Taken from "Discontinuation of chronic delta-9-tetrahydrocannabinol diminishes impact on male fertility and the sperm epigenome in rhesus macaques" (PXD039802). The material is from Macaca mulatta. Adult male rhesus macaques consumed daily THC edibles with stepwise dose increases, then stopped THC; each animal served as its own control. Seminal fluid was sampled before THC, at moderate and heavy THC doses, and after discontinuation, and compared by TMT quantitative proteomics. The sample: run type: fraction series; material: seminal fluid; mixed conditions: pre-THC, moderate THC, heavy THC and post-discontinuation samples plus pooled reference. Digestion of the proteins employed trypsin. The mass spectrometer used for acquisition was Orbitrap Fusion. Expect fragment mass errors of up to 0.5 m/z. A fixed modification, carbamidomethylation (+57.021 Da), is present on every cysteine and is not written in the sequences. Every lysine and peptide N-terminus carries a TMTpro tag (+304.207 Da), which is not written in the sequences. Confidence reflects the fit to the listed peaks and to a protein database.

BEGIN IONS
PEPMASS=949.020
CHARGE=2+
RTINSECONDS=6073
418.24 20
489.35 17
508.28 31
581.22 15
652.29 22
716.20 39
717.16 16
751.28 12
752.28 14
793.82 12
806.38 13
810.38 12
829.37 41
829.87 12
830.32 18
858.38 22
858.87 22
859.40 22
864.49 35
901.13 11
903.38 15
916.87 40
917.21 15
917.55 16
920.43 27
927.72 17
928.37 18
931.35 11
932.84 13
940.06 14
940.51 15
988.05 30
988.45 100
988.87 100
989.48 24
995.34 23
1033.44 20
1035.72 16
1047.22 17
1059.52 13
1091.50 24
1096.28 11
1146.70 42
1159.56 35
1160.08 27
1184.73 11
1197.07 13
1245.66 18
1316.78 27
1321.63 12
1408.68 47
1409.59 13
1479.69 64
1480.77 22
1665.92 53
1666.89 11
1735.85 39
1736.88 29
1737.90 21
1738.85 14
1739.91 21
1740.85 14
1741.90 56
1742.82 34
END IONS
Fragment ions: 581.22 [y5]; 652.29 [y6]; 751.28 [y7]; 864.49 [y8]; 1091.50 [y10]; 1321.63 [y12]; 1408.68 [y13]; 1479.69 [y14]; 418.24 [b1]; 489.35 [b2]; 806.38 [b5]; 920.43 [b6]; 1033.44 [b7]; 1146.70 [b8]; 1245.66 [b9]; 1316.78 [b10]; 1665.92 [b13]; 903.38 [b6-NH3]; 940.06 [prec-H2O^2+]; 1409.59 [y13 13C]; 1480.77 [y14 13C]; 1666.89 [b13 13C]
Putative IDs:
1) LASTENIIVASFDGR, near certain
Molecular formula: C77[13C]7H138N20[15N]2O27 | Monoisotopic mass: 1896.0277 Da | Matched intensity: 34% | Neutral mass: 1896.025 Da | Cleavage: one end was not made by the enzyme